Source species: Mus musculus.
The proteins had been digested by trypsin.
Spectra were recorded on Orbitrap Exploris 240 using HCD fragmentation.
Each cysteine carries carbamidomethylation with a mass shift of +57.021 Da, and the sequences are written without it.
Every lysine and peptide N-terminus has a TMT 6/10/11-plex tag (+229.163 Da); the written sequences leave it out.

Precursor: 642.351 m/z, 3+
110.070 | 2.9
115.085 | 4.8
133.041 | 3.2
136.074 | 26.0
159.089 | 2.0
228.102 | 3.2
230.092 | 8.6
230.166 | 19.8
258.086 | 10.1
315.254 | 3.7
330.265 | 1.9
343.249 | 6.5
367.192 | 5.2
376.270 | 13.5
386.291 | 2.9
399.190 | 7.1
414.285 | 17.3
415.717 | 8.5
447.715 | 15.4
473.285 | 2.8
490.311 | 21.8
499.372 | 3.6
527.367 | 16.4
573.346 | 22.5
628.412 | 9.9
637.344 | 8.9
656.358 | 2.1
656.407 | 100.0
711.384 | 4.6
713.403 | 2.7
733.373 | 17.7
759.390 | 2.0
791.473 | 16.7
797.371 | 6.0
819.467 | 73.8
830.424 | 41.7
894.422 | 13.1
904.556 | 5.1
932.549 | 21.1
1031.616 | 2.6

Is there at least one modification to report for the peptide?
Yes. Mods: oxidation on M10.

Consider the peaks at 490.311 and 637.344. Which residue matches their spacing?
They sit 147.033 apart, and that matches methionine (M) with oxidation (residue mass 147.035).

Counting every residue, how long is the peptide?
Its length is 12 residues.

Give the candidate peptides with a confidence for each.
LALEYIVPCM[Oxidation]NK (secure, 99%)

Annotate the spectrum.
133.041 (C(cam) immonium) | 136.074 (Y immonium) | 230.092 (internal-PC-CO) | 230.166 (whole tag) | 258.086 (internal-PC) | 315.254 (a1+) | 343.249 (b1+) | 367.192 (y4-CH4SO++) | 376.270 (y1+) | 386.291 (a2+) | 399.190 (y4++) | 414.285 (b2+) | 415.717 (y5-CH4SO++) | 447.715 (y5++) | 473.285 (y2-NH3+) | 490.311 (y2+) | 499.372 (a3+) | 527.367 (b3+) | 573.346 (y3-CH4SO+) | 628.412 (a4+) | 637.344 (y3+) | 656.407 (b4+) | 733.373 (y4-CH4SO+) | 791.473 (a5+) | 797.371 (y4+) | 819.467 (b5+) | 830.424 (y5-CH4SO+) | 894.422 (y5+) | 904.556 (a6+) | 932.549 (b6+) | 1031.616 (b7+)

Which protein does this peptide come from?
Egl nine homolog 1 (Egln1, Q91YE3), residues 170 to 181.

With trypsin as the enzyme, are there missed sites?
No missed sites.

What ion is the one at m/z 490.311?
m/z 490.311 represents y2+, namely the last 2 residues (NK), charge 1+.

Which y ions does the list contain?
y1, y2, y3, y4 and y5.